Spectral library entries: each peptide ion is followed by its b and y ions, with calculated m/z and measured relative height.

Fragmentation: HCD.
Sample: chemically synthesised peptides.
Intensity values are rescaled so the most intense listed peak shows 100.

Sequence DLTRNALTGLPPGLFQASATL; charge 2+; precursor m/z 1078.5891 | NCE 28
1055.584|100 "b10+"
1101.594|64 "y11+"
1013.042|8 "b20++"
883.483|8 "b17++"
1004.541|6 "y10+"
784.431|6 "b7+"
885.479|5 "b8+"
942.500|4 "b9+"
1152.637|4 "b11+"
962.518|3 "b19++"
847.965|3 "b16++"
233.150|3 "y2+"
1419.795|3 "b14+"
710.401|2 "b14++"
671.347|2 "b6+"
926.999|2 "b18++"
783.936|2 "b15++"
737.383|2 "y7+"
590.314|1 "y6+"
462.256|1 "y5+"
600.310|1 "b5+"
486.267|1 "b4+"
1021.076|1 "y20++"
1271.699|1 "y13+"
653.859|1 "b13++"
304.187|1 "y3+"
132.102|1 "y1+"

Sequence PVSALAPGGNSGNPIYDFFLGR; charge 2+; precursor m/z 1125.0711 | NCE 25
539.319|100 "b6+"
468.282|44 "b5+"
1710.823|40 "y16+"
355.198|26 "b4+"
1127.588|20 "y9+"
855.915|17 "y16++"
232.140|17 "y2+"
639.361|15 "y5+"
175.119|14 "y1+"
284.160|13 "b3+"
197.128|9 "b2+"
891.434|8 "y17++"
754.388|8 "y6+"
917.452|7 "y7+"
1298.653|7 "y11+"
693.393|5 "b8+"
492.293|5 "y4+"

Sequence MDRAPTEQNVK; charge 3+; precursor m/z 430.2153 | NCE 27
579.299|100 "y10++"
474.213|21 "b4+"
617.325|21 "y5+"
521.786|16 "y9++"
408.217|13 "y7++"
488.283|12 "y4+"
718.373|11 "y6+"
147.113|9 "y1+"
286.136|9 "b5++"
360.224|6 "y3+"
403.176|6 "b3+"
672.313|5 "b6+"
336.660|4 "b6++"
237.610|4 "b4++"
246.181|4 "y2+"
801.356|2 "b7+"
815.426|2 "y7+"
401.182|2 "b7++"
247.075|1 "b2+"
465.211|1 "b8++"
886.463|1 "y8+"
1043.458|1 "b9+"
202.092|1 "b3++"
929.415|1 "b8+"
244.645|1 "y4++"
309.166|1 "y5++"
443.735|1 "y8++"